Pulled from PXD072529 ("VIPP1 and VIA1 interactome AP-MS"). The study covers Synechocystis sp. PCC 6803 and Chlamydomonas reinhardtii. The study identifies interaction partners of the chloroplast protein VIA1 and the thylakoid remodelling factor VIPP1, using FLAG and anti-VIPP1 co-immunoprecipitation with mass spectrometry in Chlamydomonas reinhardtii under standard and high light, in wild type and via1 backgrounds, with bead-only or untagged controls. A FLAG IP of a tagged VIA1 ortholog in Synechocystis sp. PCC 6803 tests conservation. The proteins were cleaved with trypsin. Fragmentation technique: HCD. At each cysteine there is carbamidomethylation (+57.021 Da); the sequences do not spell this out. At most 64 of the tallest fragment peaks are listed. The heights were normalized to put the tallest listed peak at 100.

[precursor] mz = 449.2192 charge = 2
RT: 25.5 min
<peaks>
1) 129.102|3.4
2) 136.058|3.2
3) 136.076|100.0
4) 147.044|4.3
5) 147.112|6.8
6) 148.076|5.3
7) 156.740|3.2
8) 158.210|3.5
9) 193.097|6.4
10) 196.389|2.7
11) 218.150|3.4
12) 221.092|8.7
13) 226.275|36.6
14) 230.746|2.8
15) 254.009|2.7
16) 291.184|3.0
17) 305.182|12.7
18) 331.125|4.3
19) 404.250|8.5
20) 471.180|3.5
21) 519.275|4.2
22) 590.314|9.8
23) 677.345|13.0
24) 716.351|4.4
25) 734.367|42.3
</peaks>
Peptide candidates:
1. YGSADVSAK 99%
Modified residues: none
Molecular formula: C38H60N10O15
Backbone bonds with an ion: 8 of 8
Source protein: Alanine--tRNA ligase (CHLRE_02g143200v5, A0A2K3E3Y9)
Position in protein: 703-711
Annotated peaks:
- 129.102: y1-H2O
- 136.076: imm Y
- 147.112: y1
- 193.097: a2
- 218.150: y2
- 221.092: b2
- 305.182: y3
- 331.125: internal GSAD
- 404.250: y4
- 519.275: y5
- 590.314: y6
- 677.345: y7
- 716.351: y8-H2O
- 734.367: y8